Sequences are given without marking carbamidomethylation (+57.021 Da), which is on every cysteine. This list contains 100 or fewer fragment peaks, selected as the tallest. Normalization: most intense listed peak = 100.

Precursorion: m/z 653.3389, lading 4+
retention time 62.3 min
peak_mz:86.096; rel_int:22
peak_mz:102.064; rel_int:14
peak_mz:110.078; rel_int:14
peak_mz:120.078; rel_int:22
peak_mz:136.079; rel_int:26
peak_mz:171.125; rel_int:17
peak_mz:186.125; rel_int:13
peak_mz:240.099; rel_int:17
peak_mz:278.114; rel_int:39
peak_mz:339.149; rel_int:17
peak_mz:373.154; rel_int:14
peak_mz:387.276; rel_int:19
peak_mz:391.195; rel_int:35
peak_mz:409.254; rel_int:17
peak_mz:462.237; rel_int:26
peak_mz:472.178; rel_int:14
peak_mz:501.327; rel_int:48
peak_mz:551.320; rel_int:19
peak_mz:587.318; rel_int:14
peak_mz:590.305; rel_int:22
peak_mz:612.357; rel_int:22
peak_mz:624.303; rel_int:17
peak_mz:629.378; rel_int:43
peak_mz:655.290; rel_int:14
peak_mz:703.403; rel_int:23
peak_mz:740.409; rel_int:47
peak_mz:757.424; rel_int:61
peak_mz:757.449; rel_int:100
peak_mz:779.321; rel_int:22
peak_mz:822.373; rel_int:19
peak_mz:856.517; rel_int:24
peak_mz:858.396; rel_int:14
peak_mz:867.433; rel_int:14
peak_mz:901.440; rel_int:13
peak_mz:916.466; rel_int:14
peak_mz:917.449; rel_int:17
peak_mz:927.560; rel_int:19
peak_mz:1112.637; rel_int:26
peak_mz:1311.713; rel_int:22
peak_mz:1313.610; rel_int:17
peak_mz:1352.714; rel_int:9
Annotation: 387.276 = y3+ +VLR | 629.378 = y5+ +QN | 757.424 = y6+ +Q | 856.517 = y7+ +V | 1112.637 = y10+ +ANA | 1311.713 = y12+ +AQ | 278.114 = b2+ +YN | 391.195 = b3+ +I | 612.357 = y5-NH3+ | 740.409 = y6-NH3+ | 916.466 = b9-H2O+ | 917.449 = b9-NH3+ | 86.096 = imm L/I | 120.078 = imm F | 136.079 = imm Y
Rank 1: YNILAQSGSFAM(+15.99)AQANAVQQNVLR (90%)
Chemical formula: C112H180N34O36S; Matched intensity: 44%; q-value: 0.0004; Organism: Helicobacter pylori; Neutral mass: 2609.326 Da

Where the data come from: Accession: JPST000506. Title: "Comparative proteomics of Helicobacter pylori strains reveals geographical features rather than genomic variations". Sample conditions: organism: Helicobacter pylori. Digestion enzyme: trypsin.